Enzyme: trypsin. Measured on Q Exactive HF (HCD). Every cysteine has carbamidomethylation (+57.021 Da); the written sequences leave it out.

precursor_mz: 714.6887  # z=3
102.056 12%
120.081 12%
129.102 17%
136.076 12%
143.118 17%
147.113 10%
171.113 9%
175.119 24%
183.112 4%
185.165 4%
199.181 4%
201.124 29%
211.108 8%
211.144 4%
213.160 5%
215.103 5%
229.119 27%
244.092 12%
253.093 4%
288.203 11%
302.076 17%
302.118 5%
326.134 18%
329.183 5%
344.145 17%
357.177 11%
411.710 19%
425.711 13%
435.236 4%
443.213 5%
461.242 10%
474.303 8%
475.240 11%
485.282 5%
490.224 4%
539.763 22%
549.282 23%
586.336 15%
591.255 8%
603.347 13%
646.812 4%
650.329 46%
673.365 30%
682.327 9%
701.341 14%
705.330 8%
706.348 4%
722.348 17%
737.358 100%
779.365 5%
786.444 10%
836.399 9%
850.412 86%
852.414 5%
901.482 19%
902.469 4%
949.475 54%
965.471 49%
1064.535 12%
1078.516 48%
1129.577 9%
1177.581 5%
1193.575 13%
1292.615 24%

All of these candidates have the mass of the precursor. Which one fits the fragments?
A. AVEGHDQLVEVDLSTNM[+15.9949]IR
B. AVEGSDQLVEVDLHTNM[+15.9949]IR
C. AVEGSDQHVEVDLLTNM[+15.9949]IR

The answer is A.

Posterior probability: 98%
Ions assigned: 102.06 = immonium E, 143.12 = a2, 171.11 = b2, 175.12 = y1, 183.11 = int(LS-18), 185.17 = int(LV-28), 201.12 = int(LS), 211.11 = int(VE-18), 213.16 = int(LV), 215.10 = int(VD), 229.12 = int(VE), 244.09 = int(DQ), 253.09 = int(HD), 288.20 = y2, 326.13 = int(EVD-18), 329.18 = a4, 344.15 = int(EVD), 357.18 = b4, 425.71 = b8^2, 435.24 = y3, 443.21 = int(VEVD), 475.24 = b9^2, 485.28 = y4-64, 539.76 = b10^2, 549.28 = y4, 591.26 = b6-18, 646.81 = b12^2, 650.33 = y5, 673.37 = y6-64, 737.36 = y6, 786.44 = y7-64, 850.41 = b8, 949.48 = b9, 965.47 = y8, 1064.54 = y9, 1078.52 = b10, 1177.58 = b11, 1193.58 = y10, 1292.62 = b12